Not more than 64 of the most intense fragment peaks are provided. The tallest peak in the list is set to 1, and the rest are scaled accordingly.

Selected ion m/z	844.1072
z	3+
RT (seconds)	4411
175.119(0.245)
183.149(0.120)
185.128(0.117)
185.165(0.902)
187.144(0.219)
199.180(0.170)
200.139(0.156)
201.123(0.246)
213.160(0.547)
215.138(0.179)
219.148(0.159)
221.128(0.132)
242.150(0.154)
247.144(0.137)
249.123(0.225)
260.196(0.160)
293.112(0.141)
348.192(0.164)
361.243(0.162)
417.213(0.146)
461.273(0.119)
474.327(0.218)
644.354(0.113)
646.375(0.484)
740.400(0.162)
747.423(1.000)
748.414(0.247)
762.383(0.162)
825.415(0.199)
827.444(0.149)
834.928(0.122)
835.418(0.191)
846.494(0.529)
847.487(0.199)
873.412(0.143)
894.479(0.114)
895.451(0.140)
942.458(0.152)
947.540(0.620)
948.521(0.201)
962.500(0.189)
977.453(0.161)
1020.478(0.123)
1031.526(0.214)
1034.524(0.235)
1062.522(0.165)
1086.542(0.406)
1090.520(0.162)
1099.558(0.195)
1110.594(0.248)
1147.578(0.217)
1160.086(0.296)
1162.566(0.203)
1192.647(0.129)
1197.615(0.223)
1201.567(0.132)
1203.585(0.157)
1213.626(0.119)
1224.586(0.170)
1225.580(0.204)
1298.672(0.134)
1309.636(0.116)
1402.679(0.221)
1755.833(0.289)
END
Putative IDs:
1. LVFTSVKPMNDTSYTVTGDLTIK | very high, 99%
Calculated mass: 2529.3036 Da | Mass error: -1.5 ppm | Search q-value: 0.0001 | Precursor neutral mass: 2529.300 Da | Order not fixed by the main ion series: L1-V2, F3-T4, S5-V6, P8-D11, G18-D19, I22-K23
Peak assignments:
260.196 y2+
361.243 y3+
474.327 y4+
646.375 y6+
747.423 y7+
846.494 y8+
947.540 y9+
1110.594 y10+
1197.615 y11+
1298.672 y12+
1755.833 y16+
942.458 y17++
213.160 b2+
461.273 b4+
1402.679 b13-H2O+
1020.478 b19-NH3++
185.165 a2+
187.144 int LT-CO
201.123 int TV
215.138 int LT
219.148 int VF-CO
221.128 int FT-CO
247.144 int VF
249.123 int FT
348.192 int VFT

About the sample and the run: Source species: Maribacter sp. MAR_2009_72. Recorded for this sample: strain: MAR_2009_72 (DSM 29384); material: cells; medium: HaHa_100V with 0.3 g/L casamino acids; treatment: galactose; dose: 2 g/L; time: harvest at OD600 0.25. Cleavage enzyme: trypsin. Spectra were acquired by HCD fragmentation; the instrument was Q Exactive HF.